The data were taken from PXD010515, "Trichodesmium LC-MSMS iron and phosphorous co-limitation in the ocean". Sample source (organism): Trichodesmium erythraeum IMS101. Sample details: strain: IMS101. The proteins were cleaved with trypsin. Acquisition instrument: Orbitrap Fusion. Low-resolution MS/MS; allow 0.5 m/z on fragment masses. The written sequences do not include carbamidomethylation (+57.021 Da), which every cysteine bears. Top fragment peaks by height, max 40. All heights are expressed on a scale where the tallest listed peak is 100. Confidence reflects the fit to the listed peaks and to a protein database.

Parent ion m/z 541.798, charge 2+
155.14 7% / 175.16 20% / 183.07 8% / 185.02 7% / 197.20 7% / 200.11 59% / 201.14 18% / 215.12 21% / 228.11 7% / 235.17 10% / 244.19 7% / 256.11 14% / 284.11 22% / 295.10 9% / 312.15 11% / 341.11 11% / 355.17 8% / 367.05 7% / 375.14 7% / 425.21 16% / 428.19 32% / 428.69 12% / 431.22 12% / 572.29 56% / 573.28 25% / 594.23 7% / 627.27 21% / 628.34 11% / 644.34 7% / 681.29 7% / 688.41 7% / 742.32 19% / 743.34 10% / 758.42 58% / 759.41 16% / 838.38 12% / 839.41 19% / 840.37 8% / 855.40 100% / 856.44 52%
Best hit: NLPWFLHR (firm)
PTMs: none | Molecular formula: C53H75N15O10 | Monoisotopic mass: 1081.5821 Da | Explained intensity: 62% | Cleavages seen: 6 of 7 | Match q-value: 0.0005 | From protein: Aminotransferase (Tery_3688, Q10YC5) | Location: 335-342 | Species: Trichodesmium erythraeum | Residues the ladder does not order: N1-L2
Interpreted peaks: 175.16 = y1, 200.11 = a2, 228.11 = b2, 295.10 = y2-NH3, 312.15 = y2, 425.21 = y3, 428.19 = y6^2, 572.29 = y4, 573.28 = y4 M+1, 758.42 = y5, 759.41 = y5 M+1, 838.38 = y6-NH3, 855.40 = y6, 856.44 = y6 M+1